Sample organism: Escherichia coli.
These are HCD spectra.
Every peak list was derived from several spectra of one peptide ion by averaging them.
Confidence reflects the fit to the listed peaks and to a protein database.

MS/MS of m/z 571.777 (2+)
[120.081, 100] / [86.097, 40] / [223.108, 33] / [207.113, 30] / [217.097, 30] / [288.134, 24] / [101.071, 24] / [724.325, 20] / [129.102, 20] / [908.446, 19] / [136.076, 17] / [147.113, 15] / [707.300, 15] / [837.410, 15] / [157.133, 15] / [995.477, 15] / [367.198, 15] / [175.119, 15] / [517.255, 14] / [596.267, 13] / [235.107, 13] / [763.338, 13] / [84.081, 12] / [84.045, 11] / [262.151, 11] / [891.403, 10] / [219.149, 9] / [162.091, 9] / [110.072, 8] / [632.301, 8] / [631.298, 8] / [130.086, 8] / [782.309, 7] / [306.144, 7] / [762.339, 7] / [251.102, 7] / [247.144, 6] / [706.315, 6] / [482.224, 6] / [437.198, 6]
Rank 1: FSAIQNDGYK
Conf.: confident
Lower-ranked matches: n/a
PTMs: none
Calculated monoisotopic mass: 1141.5404 Da
Cleavages seen: 8 of 9
Protein: Cold shock protein CspA (cspA, P0A9X9)
Residues: 34-43
Stretches of unproven order: G8-Y9
Fragment matches:
imm. Q-NH3	84.05
imm. K-NH3	84.08
imm. L/I	86.10
imm. Q	101.07
imm. F	120.08
y1-H2O	129.10
y1-NH3	130.09
imm. Y	136.08
y1	147.11
a2	207.11
b2-H2O	217.10
b2	235.11
b3-H2O	288.13
b3	306.14
y3	367.20
y4	482.22
y5	596.27
y6-H2O	706.32
y6-NH3	707.30
y6	724.33
y7	837.41
y8	908.45
y9	995.48